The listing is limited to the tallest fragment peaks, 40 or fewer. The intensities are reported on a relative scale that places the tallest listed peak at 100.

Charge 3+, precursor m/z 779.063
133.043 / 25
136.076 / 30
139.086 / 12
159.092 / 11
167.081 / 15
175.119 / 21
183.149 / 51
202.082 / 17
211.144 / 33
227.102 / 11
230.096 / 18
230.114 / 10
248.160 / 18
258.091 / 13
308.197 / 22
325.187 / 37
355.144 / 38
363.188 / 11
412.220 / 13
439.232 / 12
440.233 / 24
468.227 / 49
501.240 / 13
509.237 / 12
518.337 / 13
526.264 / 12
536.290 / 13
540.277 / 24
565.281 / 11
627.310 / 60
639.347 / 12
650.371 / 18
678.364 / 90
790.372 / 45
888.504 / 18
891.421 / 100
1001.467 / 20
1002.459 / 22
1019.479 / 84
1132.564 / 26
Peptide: C(cam)PPLPLPLNSNLQTYSTTYR (99%)
Modified residues: carbamidomethylation on C1 | Chemical formula: C104H163N27O32S | Theoretical neutral mass: 2334.1678 Da | Explained intensity: 91% | Bonds covered: 14 of 19
Assigned peaks:
- y1, 175.119
- y3, 439.232
- y4, 540.277
- y5, 627.310
- y6, 790.372
- y7, 891.421
- y8, 1019.479
- y9, 1132.564
- b2, 258.091
- b3, 355.144
- b4, 468.227
- b5, 565.281
- b6, 678.364
- b8, 888.504
- y8-H2O, 1001.467
- y8-NH3, 1002.459
- y8-H2O²⁺, 501.240
- a1, 133.043
- a2, 230.096
- a4, 440.233
- a6, 650.371
- int. PL-CO, 183.149
- int. NS, 202.082
- int. PL, 211.144
- int. QT, 230.114
- int. PPL, 308.197
- int. PLN, 325.187
- int. PLNS, 412.220
- int. PPLPL, 518.337
- int. PLNSN, 526.264
- int. PLNSNL, 639.347
- Y immonium, 136.076

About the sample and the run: The digest was prepared with trypsin. Data acquired on Q Exactive.